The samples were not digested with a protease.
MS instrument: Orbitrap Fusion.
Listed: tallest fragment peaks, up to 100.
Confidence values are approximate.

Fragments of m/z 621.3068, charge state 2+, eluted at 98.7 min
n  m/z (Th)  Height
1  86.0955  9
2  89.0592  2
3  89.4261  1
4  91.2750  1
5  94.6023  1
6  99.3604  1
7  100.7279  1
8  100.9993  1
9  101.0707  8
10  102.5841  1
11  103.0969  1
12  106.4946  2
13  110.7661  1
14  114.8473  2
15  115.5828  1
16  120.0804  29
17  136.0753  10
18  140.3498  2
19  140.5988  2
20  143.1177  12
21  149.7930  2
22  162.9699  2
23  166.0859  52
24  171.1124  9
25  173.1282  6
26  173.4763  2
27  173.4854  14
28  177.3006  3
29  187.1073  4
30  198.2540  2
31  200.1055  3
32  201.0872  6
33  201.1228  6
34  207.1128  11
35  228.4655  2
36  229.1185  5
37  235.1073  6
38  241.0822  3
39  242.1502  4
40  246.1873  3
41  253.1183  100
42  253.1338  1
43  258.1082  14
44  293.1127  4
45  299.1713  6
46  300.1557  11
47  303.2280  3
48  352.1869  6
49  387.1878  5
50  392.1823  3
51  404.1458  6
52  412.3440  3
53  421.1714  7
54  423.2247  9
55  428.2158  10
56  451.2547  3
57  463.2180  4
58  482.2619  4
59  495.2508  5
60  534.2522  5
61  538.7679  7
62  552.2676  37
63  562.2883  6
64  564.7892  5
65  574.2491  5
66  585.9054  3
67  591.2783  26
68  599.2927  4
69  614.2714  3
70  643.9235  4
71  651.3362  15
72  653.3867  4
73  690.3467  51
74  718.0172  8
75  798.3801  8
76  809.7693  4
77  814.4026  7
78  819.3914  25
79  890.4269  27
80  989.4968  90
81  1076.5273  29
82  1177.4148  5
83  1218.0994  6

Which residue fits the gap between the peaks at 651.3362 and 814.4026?
Between the peaks lies a gap of 163.0664, matching tyrosine (Y), for which the residue mass is 163.0633.

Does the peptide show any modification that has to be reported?
No, there is none to report.

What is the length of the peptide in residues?
Peptide length = 11 residues.

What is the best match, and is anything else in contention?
{"GLQEYVEAVSF": "99%"}

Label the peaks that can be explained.
imm L/I (86.0955) | imm Q (101.0707) | imm F (120.0804) | imm Y (136.0753) | a2 (143.1177) | y1 (166.0859) | b2 (171.1124) | int(VS) (187.1073) | int(EA) (201.0872) | int(VE-CO) (201.1228) | int(VE) (229.1185) | y2-H2O (235.1073) | int(LQ) (242.1502) | y2 (253.1183) | int(QE) (258.1082) | int(EY) (293.1127) | b3 (299.1713) | int(VEA) (300.1557) | y3 (352.1869) | int(EAVS) (387.1878) | int(EYV) (392.1823) | int(QEY) (421.1714) | y4 (423.2247) | b4 (428.2158) | int(YVEA) (463.2180) | y5-H2O (534.2522) | y5 (552.2676) | b5-NH3 (574.2491) | b5 (591.2783) | y6 (651.3362) | b6 (690.3467) | y7 (814.4026) | b7 (819.3914) | b8 (890.4269) | b9 (989.4968) | b10 (1076.5273)

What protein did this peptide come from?
Translin-associated protein X (TSNAX, Q99598), residues 123 to 133.

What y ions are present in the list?
y1, y2, y3, y4, y5, y6 and y7.